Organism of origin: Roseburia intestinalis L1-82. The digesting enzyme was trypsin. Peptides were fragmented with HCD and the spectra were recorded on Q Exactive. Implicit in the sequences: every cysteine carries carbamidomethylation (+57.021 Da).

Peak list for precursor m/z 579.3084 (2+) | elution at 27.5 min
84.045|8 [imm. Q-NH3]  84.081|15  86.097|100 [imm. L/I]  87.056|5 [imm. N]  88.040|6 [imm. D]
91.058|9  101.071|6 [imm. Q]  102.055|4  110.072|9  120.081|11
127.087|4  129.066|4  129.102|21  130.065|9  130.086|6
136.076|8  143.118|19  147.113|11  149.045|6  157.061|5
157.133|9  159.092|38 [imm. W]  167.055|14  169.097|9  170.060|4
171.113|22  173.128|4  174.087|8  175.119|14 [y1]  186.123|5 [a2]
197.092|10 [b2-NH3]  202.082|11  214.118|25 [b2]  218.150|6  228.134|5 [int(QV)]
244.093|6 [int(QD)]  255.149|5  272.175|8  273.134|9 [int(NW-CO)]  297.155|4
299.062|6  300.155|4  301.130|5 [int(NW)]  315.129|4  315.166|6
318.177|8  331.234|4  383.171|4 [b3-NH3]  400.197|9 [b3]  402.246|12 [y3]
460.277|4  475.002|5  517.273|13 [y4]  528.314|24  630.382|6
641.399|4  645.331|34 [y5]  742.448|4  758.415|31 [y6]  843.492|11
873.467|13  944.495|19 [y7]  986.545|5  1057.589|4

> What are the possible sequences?
VNWLQDQVR, confident, 99%
Probably co-isolated: NSLTTLPIGGGK (2+, m/z 579.33): y1 147.113, b2 202.082, b3 315.166, y4 318.177, y6 528.314, y7 641.399, y8 742.448, y9 843.492